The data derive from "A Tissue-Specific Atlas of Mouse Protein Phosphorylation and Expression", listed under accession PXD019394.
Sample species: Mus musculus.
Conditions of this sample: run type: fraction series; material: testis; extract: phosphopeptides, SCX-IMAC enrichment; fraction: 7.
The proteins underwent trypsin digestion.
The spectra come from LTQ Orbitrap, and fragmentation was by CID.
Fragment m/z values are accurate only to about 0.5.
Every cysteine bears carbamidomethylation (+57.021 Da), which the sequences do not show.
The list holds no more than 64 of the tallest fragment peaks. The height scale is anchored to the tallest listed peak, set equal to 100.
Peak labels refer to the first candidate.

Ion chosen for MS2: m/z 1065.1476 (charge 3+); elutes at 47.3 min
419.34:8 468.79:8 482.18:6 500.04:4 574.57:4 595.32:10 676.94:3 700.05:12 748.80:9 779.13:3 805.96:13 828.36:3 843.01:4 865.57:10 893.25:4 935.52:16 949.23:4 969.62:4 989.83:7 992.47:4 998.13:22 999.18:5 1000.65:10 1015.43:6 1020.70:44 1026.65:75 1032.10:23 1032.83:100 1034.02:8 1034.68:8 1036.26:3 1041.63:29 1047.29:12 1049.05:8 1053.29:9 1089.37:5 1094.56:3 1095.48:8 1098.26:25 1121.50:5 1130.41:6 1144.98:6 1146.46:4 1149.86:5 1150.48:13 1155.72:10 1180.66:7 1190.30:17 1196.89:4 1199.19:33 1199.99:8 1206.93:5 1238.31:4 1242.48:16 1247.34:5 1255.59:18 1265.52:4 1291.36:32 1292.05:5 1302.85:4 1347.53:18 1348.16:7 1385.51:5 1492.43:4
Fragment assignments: 1032.83 -> precursor-H3PO4+++; 1199.19 -> y22++; 1291.36 -> y24++; 1041.63 -> y19++; 1098.26 -> y20++; 998.13 -> y18++; 1347.53 -> y25++; 1255.59 -> y23++; 1190.30 -> y22-H2O++ or y22-NH3++; 935.52 -> y8; 1242.48 -> y24-H3PO4++; 1150.48 -> y22-H3PO4++; 700.05 -> y12-H3PO4++ or y20-H3PO4+++; 595.32 -> b6-H2O; 1155.72 -> y21++; 748.80 -> y12++; 1049.05 -> y20-H3PO4++; 419.34 -> y8-H3PO4++; 482.18 -> b5-H2O
Peptide call: EVGDVIALSDISPSGAADHS[Phospho]QEPS[Phospho]PVGSRR [tentative] / EVGDVIALSDISPSGAADHSQEPS[Phospho]PVGS[Phospho]RR [doubtful]
From protein: Protein Aster-A (Gramd1a, Q8VEF1)
Residues: 246-275
Protein's organism: Mus musculus
Observed mass: 3192.421 Da